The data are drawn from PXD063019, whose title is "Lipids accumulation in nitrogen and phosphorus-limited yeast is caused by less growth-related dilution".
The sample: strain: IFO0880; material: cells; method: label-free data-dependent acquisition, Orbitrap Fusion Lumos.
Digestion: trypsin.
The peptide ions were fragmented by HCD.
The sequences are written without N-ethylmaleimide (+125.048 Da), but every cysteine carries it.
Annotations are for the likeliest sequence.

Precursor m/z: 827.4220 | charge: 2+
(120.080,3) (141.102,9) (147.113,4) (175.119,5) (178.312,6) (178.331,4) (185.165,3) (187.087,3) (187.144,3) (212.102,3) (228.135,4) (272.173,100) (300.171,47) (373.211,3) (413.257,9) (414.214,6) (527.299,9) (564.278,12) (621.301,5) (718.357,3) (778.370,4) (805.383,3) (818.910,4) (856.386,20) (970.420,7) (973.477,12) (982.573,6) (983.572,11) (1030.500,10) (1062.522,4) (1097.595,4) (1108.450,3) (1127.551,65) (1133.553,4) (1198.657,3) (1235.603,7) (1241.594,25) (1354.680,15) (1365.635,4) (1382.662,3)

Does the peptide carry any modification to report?
Nope.

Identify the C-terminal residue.
Arginine (R).

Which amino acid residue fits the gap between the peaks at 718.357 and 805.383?
Difference 87.026, in line with serine (S) (residue mass 87.032).

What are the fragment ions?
{"immonium F": 120.080, "y1": 175.119, "int. NP": 212.102, "int. IN": 228.135, "y2": 272.173, "b2": 300.171, "b3": 413.257, "int. WIN": 414.214, "b4": 527.299, "y11^2": 564.278, "y12^2": 621.301, "y6": 718.357, "y7": 805.383, "prec-NH3^2": 818.910, "y9": 973.477, "y10": 1030.500, "y11": 1127.551, "y12": 1241.594, "y13": 1354.680}

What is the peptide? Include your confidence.
IWINPGPASSFPDPR
Assignment confidence: 0.99

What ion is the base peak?
That peak, m/z 272.173, is y2: the last 2 residues (PR), charge 1+.